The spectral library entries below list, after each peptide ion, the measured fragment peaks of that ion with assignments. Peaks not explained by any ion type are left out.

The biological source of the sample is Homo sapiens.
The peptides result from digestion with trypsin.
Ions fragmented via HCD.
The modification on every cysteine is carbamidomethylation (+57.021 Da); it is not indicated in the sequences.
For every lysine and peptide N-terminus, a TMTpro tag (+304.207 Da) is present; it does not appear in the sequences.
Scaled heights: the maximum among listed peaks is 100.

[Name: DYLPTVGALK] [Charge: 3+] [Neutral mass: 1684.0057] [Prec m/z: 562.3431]
136.076 / 22 immonium Y | 157.097 / 5 internal VG | 171.113 / 9 internal PT-CO | 181.097 / 21 internal PT-H2O | 199.107 / 11 internal PT |
228.134 / 4 internal VGA | 282.706 / 3 y2++ | 305.216 / 13 whole tag | 355.198 / 5 internal PTVG | 420.241 / 18 b1+ |
451.321 / 73 y1+ | 555.310 / 7 a2+ | 564.405 / 31 y2+ | 583.305 / 52 b2+ | 635.443 / 10 y3+ |
668.393 / 14 a3+ | 692.463 / 33 y4+ | 696.389 / 100 b3+ | 791.531 / 5 y5+ | 876.479 / 23 b5-H2O+ |
894.488 / 15 b5+
Posterior probability: 99%

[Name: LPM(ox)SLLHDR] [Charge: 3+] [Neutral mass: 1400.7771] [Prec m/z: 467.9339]
110.071 / 21 immonium H | 158.092 / 2 y1-NH3+ | 175.119 / 31 y1+ | 214.106 / 10 y3++ | 245.095 / 5 internal PM(ox) |
251.149 / 6 internal LH | 253.093 / 5 internal HD | 270.647 / 3 y4++ | 273.119 / 2 y2-NH3+ | 290.145 / 9 y2+ |
305.214 / 15 whole tag | 314.116 / 4 internal PM(ox)S-H2O | 332.127 / 2 internal PM(ox)S | 361.700 / 2 y6-H2O++ | 366.175 / 2 internal LHD |
390.304 / 14 a1+ | 410.177 / 7 y3-NH3+ | 418.299 / 100 b1+ | 427.204 / 27 y3+ | 446.599 / 3 parent-CH4SO+++ |
523.260 / 3 y4-NH3+ | 540.287 / 33 y4+ | 598.387 / 5 b3-CH4SO+ | 653.370 / 12 y5+ | 662.387 / 4 b3+ |
685.417 / 5 b4-CH4SO+ | 722.394 / 2 y6-H2O+ | 723.378 / 3 y6-NH3+ | 731.408 / 3 b4-H2O+ | 740.402 / 25 y6+ |
749.418 / 6 b4+ | 823.439 / 8 y7-CH4SO+ | 920.492 / 9 y8-CH4SO+ | 984.495 / 2 y8+
Posterior probability: 99%

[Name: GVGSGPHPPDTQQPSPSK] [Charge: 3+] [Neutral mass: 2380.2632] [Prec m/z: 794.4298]
110.071 / 12 immonium H | 305.215 / 9 whole tag | 310.139 / 13 internal PPD | 318.206 / 8 y3++ | 362.238 / 10 b1+ |
411.187 / 6 internal PPDT | 433.309 / 8 a2+ | 448.750 / 28 b7++ | 451.321 / 19 y1+ | 461.305 / 14 b2+ |
518.326 / 10 b3+ | 538.353 / 9 y2+ | 539.244 / 10 internal PPDTQ | 570.252 / 6 internal PDTQQ | 603.315 / 13 b10++ |
605.358 / 14 b4+ | 635.405 / 70 y3+ | 662.379 / 61 b5+ | 667.302 / 30 internal PPDTQQ | 717.866 / 7 b12++ |
722.437 / 17 y4+ | 734.887 / 9 y11-NH3++ | 743.396 / 41 y11++ | 743.898 / 66 y11++ iso1 | 781.899 / 10 b13++ |
819.489 / 100 y5+ | 868.496 / 56 a7+ | 896.490 / 76 b7+ | 930.528 / 12 y6-NH3+ | 1485.776 / 8 y11+
Posterior probability: 99%